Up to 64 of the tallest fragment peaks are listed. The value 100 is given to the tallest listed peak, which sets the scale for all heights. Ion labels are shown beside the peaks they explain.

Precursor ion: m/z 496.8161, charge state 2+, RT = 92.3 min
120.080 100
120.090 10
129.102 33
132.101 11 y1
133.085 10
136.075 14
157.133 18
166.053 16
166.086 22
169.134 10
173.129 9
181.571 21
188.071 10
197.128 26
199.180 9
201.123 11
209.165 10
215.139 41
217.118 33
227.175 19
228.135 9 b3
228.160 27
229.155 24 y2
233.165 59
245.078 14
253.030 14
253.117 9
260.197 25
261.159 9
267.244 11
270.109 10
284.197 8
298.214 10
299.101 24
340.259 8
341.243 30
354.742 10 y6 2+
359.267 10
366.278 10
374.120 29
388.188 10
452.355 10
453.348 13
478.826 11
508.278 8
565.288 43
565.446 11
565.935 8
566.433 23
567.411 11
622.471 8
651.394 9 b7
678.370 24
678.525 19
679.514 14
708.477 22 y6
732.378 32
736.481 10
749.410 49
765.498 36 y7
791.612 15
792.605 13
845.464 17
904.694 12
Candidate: GGLGPIRIPL - good, 85% or anything else - speculative, 15%
Modified residues: none
Chemical formula: C46H81N13O11
Calculated mass: 991.6179 Da
Explained intensity: 10%
Cleavages seen: 5 of 9
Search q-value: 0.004
Observed mass: 991.618 Da
Stretches of unproven order: G1-L3, P5-R7

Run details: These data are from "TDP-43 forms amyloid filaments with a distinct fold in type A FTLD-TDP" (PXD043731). Sample source (organism): Homo sapiens. Digested with chymotrypsin. Precursors were fragmented using HCD; instrument: Orbitrap Eclipse.